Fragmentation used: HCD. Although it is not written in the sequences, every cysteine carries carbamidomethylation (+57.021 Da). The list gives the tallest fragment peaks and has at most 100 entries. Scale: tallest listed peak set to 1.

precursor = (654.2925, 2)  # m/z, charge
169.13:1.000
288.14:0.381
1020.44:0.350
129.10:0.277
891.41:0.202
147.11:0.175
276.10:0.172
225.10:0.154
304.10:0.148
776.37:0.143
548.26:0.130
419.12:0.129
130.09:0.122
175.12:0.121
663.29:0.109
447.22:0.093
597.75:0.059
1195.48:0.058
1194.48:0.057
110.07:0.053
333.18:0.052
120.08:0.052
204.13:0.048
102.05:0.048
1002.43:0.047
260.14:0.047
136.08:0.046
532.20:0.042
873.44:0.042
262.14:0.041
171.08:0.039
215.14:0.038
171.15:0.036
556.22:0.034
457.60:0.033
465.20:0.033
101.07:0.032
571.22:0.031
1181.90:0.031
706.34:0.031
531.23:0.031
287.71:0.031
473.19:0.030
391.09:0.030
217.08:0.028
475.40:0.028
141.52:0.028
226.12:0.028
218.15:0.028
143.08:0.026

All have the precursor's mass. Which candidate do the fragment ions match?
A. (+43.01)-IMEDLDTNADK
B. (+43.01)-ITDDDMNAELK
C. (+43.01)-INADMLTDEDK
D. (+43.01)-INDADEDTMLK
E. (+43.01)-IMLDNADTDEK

Candidate A. The matched b and y ions number 11 for A, 1 for B, 2 for C, 1 for D and 3 for E.

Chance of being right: 0.99
Fragment assignments:
- y1, 147.11
- y2, 262.14
- y3, 333.18
- y4, 447.22
- y5, 548.26
- y6, 663.29
- y7, 776.37
- y8, 891.41
- y9, 1020.44
- b2, 288.14
- b4, 532.20
- y1-NH3, 130.09
- y9-H2O, 1002.43
- a1, 129.10
- a2, 260.14
- int DT, 217.08
- int EDLD, 473.19
- imm. E, 102.05